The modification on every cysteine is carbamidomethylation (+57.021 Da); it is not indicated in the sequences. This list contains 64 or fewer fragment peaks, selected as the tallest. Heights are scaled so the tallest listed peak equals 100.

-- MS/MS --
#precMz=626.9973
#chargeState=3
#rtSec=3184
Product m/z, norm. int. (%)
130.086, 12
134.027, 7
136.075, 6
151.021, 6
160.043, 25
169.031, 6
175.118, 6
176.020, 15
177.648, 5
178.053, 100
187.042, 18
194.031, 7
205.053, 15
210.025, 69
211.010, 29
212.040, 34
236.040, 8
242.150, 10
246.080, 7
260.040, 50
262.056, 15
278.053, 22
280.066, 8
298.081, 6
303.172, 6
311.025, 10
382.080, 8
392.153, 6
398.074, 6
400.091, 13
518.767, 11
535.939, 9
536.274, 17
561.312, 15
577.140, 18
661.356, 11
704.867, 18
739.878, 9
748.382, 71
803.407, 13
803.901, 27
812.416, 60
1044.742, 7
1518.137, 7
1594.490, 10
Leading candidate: AAIQSSAEHGIERAPVSR
ID confidence: highly likely, 90%
Other possibilities: none in contention
Molecular formula: C78H131N27O27
Calculated monoisotopic mass: 1877.9708 Da
Precursor error: -0.4 ppm
Intensity explained: 28%
Cleavages seen: 6 of 17
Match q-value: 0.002
Species: Arabidopsis thaliana
Measured neutral mass: 1877.970 Da
Assigned peaks: y1 at 175.118, y10++ at 561.312, y12++ at 661.356, y13++ at 704.867, y14-NH3++ at 739.878, y14++ at 748.382, y15-H2O++ at 803.407, y15-NH3++ at 803.901, y15++ at 812.416

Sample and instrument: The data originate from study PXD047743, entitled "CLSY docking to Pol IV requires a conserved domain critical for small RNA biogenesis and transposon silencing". The sample was sourced from Arabidopsis thaliana. Experimental condition: material: flowers, immunoprecipitated. The digest was prepared with trypsin. Data acquired on Q Exactive.